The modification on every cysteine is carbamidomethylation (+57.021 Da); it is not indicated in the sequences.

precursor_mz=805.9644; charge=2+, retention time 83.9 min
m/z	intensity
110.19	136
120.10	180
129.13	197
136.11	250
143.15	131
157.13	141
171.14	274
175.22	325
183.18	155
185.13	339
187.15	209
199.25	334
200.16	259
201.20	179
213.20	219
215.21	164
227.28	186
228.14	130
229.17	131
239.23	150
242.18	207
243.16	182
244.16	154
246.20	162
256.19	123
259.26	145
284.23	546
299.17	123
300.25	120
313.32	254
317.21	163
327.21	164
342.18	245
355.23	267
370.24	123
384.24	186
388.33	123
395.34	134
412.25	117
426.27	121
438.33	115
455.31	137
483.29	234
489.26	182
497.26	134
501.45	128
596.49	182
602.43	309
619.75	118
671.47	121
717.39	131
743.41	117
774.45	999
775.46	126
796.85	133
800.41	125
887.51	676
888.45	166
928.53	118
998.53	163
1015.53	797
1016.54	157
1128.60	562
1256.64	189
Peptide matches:
* VALAQLQLGDITAAAR (0.99)
Chemical formula: C70H123N21O22
Theoretical neutral mass: 1609.9152 Da
Precursor error: -0.6 ppm
Share of listed intensity explained: 57%
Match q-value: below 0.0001
Neutral mass: 1609.914 Da
Residues whose order the peaks leave open: V1-A2
Assigned peaks: y8 (774.45); y10 (1015.53); y9 (887.51); y11 (1128.60); b3 (284.23); y1 (175.22); y6 (602.43); b2 (171.14); b4 (355.23); b5 (483.29); y12 (1256.64); y5 (489.26); b6 (596.49); y9 iso1 (888.45); a4 (327.21); y3 (317.21); y10-NH3 (998.53); y2 (246.20); y10 iso1 (1016.54); y1-H2O (157.13); a5 (455.31); p-H2O²⁺ (796.85); a2 (143.15); y2-NH3 (229.17); y7 (717.39); y8 iso1 (775.46); a3 (256.19); y3-H2O (299.17); y4-H2O (370.24); y4 (388.33)

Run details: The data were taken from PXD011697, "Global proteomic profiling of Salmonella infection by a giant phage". The specimen is from Salmonella phage SPN3US. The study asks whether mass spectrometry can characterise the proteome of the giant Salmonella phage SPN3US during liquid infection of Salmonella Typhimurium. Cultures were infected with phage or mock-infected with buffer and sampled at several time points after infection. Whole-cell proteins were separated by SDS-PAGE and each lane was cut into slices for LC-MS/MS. Experimental condition: material: cells; medium: M9CA medium with glucose. Cleavage enzyme: trypsin. The instrument was Orbitrap Fusion Lumos. The fragment scans are low resolution (about ±0.5 m/z).